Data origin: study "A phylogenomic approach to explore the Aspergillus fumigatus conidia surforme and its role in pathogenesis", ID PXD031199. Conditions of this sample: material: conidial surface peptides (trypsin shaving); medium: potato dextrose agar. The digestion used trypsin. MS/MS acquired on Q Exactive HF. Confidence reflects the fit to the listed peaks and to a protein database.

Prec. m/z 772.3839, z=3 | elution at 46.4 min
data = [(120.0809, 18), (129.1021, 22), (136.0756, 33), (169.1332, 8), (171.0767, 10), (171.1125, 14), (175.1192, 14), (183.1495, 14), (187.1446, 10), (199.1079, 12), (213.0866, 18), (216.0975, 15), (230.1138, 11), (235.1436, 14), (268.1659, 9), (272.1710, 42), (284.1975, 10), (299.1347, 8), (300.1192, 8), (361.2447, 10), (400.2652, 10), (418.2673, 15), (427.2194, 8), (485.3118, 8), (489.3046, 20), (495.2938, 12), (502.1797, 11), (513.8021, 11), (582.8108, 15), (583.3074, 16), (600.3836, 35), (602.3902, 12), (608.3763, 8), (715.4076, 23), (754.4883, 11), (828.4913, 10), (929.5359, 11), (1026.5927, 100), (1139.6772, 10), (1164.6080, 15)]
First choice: QSTPDSSDETQLPTIDSIKPR [0.99]
Chemical formula: C96H159N27O39
Bonds covered: 10 of 20
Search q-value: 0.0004
Protein match: Mitochondrial intermembrane space import and assembly protein 40 (mia40, Q4WGL2)
Location: 73-93
Precursor neutral mass: 2314.130 Da
Stretches of unproven order: Q1-S2, T3-Q11, S17-I18
Labelled peaks:
internal TP-CO 171.1125
y1 175.1192
internal TP 199.1079
internal PD 213.0866
b2 216.0975
internal TQ 230.1138
y2 272.1710
b3-H2O 299.1347
b3-NH3 300.1192
y3 400.2652
internal PTID 427.2194
internal PDSSD 502.1797
y9^2 513.8021
y5 600.3836
y6 715.4076
y7 828.4913
y8 929.5359
y9 1026.5927
y10 1139.6772